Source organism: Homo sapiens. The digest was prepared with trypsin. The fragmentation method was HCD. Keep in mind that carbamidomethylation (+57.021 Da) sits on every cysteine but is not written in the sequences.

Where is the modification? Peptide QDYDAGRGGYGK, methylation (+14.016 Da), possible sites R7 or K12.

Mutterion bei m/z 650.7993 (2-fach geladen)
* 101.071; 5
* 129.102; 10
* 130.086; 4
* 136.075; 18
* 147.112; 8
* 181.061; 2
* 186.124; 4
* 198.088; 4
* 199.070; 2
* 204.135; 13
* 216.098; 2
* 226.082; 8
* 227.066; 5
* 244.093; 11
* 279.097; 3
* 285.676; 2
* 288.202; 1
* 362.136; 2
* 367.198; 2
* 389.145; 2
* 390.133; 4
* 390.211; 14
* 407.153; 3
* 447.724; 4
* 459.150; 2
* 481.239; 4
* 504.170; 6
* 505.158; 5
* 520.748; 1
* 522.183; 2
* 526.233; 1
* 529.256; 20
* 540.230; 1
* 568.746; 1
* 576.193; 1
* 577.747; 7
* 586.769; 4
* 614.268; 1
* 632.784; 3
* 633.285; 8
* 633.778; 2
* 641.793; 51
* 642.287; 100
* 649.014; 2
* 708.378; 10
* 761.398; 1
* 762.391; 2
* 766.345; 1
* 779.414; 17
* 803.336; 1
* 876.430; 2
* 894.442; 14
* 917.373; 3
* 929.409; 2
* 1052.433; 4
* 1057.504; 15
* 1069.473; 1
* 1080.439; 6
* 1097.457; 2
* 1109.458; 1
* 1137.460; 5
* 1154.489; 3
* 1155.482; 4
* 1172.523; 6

Evidence: y(1) at 147.112, y(2) at 204.135 and b(11) 2+ at 577.747. Fits R7. Does not fit K12. The modification resides on R7; written in full, QDYDAGR[Methyl]GGYGK.

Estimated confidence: 99%
Peaks accounted for: 101.07 a(1), 129.10 y(1)-H2O, 130.09 y(1)-NH3, 136.08 Imm-Y, 147.11 y(1), 186.12 y(2)-H2O, 204.14 y(2), 216.10 a(2), 226.08 b(2)-H2O, 227.07 b(2)-NH3, 244.09 b(2), 279.10 internal DY, 367.20 y(3), 389.15 b(3)-H2O, 390.13 b(3)-NH3, 390.21 y(8) 2+, 407.15 b(3), 447.72 y(9) 2+, 481.24 y(5), 504.17 b(4)-H2O, 505.16 b(4)-NH3, 520.75 y(10)-NH3 2+, 522.18 b(4), 529.26 y(10) 2+, 540.23 b(10)-H2O 2+, 568.75 b(11)-H2O 2+, 576.19 b(5)-NH3, 577.75 b(11) 2+, 586.77 y(11) 2+, 641.79 precursor-H2O 2+, 642.29 precursor-NH3 2+, 708.38 y(7), 762.39 y(8)-NH3, 779.41 y(8), 803.34 b(7)-NH3, 876.43 y(9)-H2O, 894.44 y(9), 917.37 b(9)-NH3, 1057.50 y(10), 1069.47 a(10), 1080.44 b(10)-NH3, 1097.46 b(10), 1137.46 b(11)-NH3, 1154.49 b(11), 1155.48 b(11) iso1, 1172.52 y(11)